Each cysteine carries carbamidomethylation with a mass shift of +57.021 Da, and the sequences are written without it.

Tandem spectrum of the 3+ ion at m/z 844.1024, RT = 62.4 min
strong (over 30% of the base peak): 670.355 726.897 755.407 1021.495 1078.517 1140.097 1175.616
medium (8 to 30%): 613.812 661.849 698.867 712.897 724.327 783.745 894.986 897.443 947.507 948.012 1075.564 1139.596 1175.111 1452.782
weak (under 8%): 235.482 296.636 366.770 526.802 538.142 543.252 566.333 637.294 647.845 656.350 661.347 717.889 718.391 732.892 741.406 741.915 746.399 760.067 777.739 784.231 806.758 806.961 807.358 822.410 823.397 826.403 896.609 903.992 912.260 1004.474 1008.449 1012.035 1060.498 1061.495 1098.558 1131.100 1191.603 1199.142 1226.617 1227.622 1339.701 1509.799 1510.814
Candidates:
1. DATGYINHLLQLIGPSISQQQAY 99%
Mods: none
Elemental formula: C113H176N30O36
Monoisotopic mass: 2529.2864 Da
Error: -0.4 ppm
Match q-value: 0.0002
From protein: Transcriptional regulator CtsR (ctsR, Q99W81)
Location: 77-99
Measured neutral mass: 2529.285 Da
Fragment matches: 726.90 b13++, 1078.52 y10+, 755.41 b14++, 670.36 b12++, 1021.50 y9+, 1175.62 b22++ iso1, 1140.10 b21++ iso1, 1175.11 b22++, 894.99 b17-H2O++, 1139.60 b21++, 724.33 y6+, 948.01 b18++ iso1, 613.81 b11++, 1452.78 b13+, 947.51 b18++, 1075.56 b20++, 746.40 b14-H2O++, 1191.60 y11+, 1510.81 b14+ iso1, 718.39 b13-H2O++ iso1, 717.89 b13-H2O++, 1061.50 y10-NH3+, 1060.50 y10-H2O+, 903.99 b17++, 1199.14 y22-H2O++, 1227.62 b11+ iso1, 1339.70 b12+, 637.29 y5+, 1098.56 b10+, 1226.62 b11+, 661.35 b12-H2O++, 1509.80 b14+, 1004.47 y9-NH3+

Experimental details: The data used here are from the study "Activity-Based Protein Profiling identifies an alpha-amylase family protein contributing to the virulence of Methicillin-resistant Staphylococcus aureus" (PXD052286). The sample comes from Staphylococcus aureus. Protein cleavage by trypsin. Spectra from LTQ Orbitrap, fragmentation method CID.